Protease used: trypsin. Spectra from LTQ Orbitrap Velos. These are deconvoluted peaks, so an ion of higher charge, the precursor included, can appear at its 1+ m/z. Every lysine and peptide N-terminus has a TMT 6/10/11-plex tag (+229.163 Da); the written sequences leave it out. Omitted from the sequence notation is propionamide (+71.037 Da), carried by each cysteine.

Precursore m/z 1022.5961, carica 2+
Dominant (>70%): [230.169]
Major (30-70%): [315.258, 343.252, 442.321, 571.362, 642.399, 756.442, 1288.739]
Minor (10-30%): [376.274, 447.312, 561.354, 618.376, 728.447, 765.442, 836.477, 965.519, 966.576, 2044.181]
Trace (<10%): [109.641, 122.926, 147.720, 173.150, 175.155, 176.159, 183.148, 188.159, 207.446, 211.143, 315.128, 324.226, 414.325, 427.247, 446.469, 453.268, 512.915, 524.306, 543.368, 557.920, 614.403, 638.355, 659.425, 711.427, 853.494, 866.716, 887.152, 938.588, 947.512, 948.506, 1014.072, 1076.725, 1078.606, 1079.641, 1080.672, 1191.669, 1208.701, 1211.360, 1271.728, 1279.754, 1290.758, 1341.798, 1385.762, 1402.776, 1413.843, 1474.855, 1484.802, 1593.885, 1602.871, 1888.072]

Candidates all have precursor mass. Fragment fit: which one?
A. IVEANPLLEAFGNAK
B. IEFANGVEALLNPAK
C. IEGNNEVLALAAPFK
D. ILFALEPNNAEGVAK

IVEANPLLEAFGNAK, candidate A. Tally of matched b and y ions: 19 for A, 3 for B, 2 for C and 3 for D.

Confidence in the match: 99%
Fragment assignments:
230.169 → whole tag
756.442 → b5
571.362 → b3
343.252 → b1
642.399 → b4
315.258 → a1
442.321 → b2
1288.739 → y10
618.376 → y4
836.477 → y6
376.274 → y1
765.442 → y5
2044.181 → precursor
447.312 → y2
966.576 → b7
965.519 → y7
728.447 → a5
561.354 → y3
543.368 → a3
1078.606 → y8
1208.701 → b9
853.494 → b6
614.403 → a4
1602.871 → y13
414.325 → a2
211.143 → internal-PL
183.148 → internal-PL-28
453.268 → internal-PLLE
1402.776 → y11
1191.669 → b9-17
324.226 → internal-PLL
1014.072 → precursor-17^2
938.588 → a7
524.306 → internal-PLLEA
315.128 → internal-EAN
947.512 → y7-18
1385.762 → y11-17